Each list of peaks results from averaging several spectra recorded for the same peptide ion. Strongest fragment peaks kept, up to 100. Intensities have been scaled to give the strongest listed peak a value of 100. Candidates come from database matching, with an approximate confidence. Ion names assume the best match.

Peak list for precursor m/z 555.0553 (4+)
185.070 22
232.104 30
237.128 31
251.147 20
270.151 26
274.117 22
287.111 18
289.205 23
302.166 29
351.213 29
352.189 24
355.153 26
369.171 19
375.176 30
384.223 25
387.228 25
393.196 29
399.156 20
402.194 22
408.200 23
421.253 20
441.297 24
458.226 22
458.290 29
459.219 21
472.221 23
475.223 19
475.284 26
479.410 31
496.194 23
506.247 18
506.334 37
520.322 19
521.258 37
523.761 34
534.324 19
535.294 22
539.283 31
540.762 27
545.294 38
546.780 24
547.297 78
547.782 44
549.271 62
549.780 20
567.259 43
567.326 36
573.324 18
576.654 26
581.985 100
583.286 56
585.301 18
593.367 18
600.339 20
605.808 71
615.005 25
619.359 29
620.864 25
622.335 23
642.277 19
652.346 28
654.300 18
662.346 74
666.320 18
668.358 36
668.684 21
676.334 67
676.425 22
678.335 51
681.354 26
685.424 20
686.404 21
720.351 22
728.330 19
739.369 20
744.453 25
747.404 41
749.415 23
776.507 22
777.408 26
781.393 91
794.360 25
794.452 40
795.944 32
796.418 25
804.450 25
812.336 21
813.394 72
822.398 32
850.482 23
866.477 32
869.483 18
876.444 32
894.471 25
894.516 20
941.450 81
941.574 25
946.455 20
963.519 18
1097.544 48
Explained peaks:
| m/z | ion |
|---|---|
| 545.294 | y4 |
| 676.334 | y5 |
| 813.394 | y6 |
| 941.450 | y8 |
| 1097.544 | y10 |
| 549.271 | y10(2+) |
| 605.808 | y11(2+) |
| 662.346 | y12(2+) |
| 747.404 | y14(2+) |
| 581.985 | y16(3+) |
| 615.005 | y17(3+) |
| 668.358 | y18(3+) |
| 781.393 | b7 |
| 894.471 | b8 |
| 540.762 | y10-17(2+) |
| 866.477 | a8 |
| 421.253 | internal HLGL |
| 549.780 | y10(2+) iso1 |
| 668.684 | y18(3+) iso1 |
Likeliest peptide: TLC[Carbamidomethyl]VHLGLLLGVGAHMQELR
Reliability: 0.99
Mods: carbamidomethylation on C3
Formula: C97H165N29O26S2
Calculated monoisotopic mass: 2216.1922 Da

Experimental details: The origin of the sample is Zea mays. The technique used to fragment the peptides was CID.